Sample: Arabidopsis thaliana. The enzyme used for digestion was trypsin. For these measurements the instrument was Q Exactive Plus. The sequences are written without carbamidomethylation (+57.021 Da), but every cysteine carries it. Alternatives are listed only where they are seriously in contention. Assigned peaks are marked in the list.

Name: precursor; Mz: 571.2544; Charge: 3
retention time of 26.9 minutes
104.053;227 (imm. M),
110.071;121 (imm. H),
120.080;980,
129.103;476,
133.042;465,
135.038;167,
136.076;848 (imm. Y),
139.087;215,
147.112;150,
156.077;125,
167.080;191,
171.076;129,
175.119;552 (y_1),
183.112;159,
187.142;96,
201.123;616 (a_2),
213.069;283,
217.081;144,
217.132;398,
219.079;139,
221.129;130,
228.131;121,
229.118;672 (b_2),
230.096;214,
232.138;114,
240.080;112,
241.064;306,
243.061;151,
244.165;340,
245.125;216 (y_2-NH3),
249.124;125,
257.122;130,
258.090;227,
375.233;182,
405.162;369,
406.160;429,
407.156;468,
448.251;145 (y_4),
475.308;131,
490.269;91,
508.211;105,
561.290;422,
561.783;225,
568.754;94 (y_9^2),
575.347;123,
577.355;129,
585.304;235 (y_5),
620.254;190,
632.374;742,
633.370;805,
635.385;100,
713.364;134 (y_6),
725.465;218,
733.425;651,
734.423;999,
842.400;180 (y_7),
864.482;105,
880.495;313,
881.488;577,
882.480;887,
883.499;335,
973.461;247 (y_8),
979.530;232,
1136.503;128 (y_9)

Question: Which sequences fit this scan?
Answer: IDMSEYMEQHSVSR, very high

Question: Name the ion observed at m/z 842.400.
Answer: mz=842.400; ion=y_7; description=the last 7 residues (EQHSVSR), charge 1+